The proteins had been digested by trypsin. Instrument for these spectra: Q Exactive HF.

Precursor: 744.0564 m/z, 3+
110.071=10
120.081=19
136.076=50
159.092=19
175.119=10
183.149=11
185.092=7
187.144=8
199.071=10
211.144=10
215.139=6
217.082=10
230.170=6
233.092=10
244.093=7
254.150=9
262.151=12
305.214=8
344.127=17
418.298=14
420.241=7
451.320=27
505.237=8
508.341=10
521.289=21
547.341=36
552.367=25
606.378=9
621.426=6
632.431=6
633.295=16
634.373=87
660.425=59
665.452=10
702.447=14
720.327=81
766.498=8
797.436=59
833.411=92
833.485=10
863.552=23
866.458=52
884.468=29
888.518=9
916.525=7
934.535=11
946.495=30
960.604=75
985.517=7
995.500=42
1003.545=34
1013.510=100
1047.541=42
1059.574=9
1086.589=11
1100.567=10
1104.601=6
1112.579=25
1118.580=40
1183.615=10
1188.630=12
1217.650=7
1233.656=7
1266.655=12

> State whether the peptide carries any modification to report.
Yes. Present: a TMTpro tag on the N-terminus.

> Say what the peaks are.
136.076 imm(Y), 175.119 y1, 187.144 int(TI-CO), 199.071 int(SE-H2O), 215.139 int(TI), 217.082 int(SE), 244.093 int(NE), 262.151 y2, 305.214 tag ion, 420.241 b1, 505.237 y4, 521.289 b2, 606.378 a3, 633.295 y5, 634.373 b3, 720.327 y6, 797.436 b4, 833.411 y7, 866.458 b5-H2O, 884.468 b5, 946.495 y8, 985.517 a6, 995.500 b6-H2O, 1013.510 b6, 1047.541 y9, 1100.567 y10-H2O, 1112.579 b7, 1118.580 y10, 1183.615 b8, 1217.650 y11, 1266.655 b9-H2O

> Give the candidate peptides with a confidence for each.
[+304.2071]-DTIYSEVATLISQNESR 0.99

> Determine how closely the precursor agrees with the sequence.
m/z calculated: 744.0556. Resulting error: +1.1 ppm.

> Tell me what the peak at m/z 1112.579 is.
m/z 1112.579 represents b7, namely the first 7 residues (DTIYSEV), charge 1+.

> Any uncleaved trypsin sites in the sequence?
No, none.